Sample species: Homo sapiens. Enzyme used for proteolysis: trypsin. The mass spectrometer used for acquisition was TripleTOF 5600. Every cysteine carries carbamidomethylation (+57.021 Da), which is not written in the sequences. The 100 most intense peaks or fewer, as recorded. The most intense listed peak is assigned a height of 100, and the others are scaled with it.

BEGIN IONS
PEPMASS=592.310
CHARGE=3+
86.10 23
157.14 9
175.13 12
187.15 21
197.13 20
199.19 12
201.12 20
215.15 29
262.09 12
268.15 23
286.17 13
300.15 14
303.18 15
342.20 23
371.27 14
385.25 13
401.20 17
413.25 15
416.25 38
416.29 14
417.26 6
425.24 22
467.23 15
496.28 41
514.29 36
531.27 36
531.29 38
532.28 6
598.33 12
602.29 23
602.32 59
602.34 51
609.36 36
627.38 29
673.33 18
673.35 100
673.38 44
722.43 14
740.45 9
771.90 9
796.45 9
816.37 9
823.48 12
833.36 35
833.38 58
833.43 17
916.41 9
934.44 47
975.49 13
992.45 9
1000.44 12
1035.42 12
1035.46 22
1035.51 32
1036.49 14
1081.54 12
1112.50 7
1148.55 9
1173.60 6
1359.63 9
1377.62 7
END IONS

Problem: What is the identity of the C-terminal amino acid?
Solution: Arginine [R].

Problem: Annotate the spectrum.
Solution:
  303.18 y2
  531.29 y4
  602.32 y5
  673.35 y6
  833.38 y7
  934.44 y8
  1035.51 y9
  1148.55 y10
  286.17 b3
  514.29 b5
  627.38 b6
  740.45 b7
  1173.60 b11
  816.37 y7-17
  916.41 y8-18
  1359.63 y12-17
  771.90 y14-18^2
  496.28 b5-18
  609.36 b6-18
  823.48 b8-18
  262.09 internal-TC
  300.15 internal-AID

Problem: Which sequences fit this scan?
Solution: LTAIDILTTCAADIQR
Confidence in the match: secure

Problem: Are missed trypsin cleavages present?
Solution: None present.

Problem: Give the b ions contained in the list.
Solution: b3, b5, b6, b7 and b11.

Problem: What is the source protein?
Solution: U5 small nuclear ribonucleoprotein 200 kDa helicase (SNRNP200, O75643), residues 1571 to 1586.